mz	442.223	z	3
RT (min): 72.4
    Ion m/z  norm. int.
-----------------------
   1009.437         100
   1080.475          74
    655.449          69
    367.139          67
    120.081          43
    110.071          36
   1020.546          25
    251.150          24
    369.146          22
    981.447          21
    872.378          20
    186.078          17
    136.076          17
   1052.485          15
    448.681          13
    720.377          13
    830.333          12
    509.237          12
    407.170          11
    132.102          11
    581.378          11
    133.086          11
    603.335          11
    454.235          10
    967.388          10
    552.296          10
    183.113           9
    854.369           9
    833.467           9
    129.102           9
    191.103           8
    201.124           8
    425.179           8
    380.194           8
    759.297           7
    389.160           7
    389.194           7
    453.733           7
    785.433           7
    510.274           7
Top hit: IHEEFSEHALL
Match confidence: 0.99
Could also be: none
PTMs: none | Molecular formula: C60H89N15O19 | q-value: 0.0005 | Source protein: Exosome complex exonuclease RRP44 (DIS3, Q9Y2L1) | Protein positions: 678-688 | Protein's organism: Homo sapiens | Measured neutral mass: 1323.647 Da
Matched peaks: immonium H 110.071; immonium F 120.081; y1 132.102; b2 251.150; b3 380.194; internal SEHA 425.179; b4 509.237; b7-H2O 854.369; b7 872.378; a8 981.447; b8 1009.437; a9 1052.485; b9 1080.475

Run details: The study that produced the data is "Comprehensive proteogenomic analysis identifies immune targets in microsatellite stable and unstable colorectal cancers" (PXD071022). The sample was taken from Homo sapiens. Experimental condition: material: primary tumor tissue (colon); clinical group: colorectal adenocarcinoma; extract: HLA class I peptides (W6/32 immunoprecipitation). Protease treatment was omitted before the peptides were measured. Acquisition instrument: Orbitrap Ascend.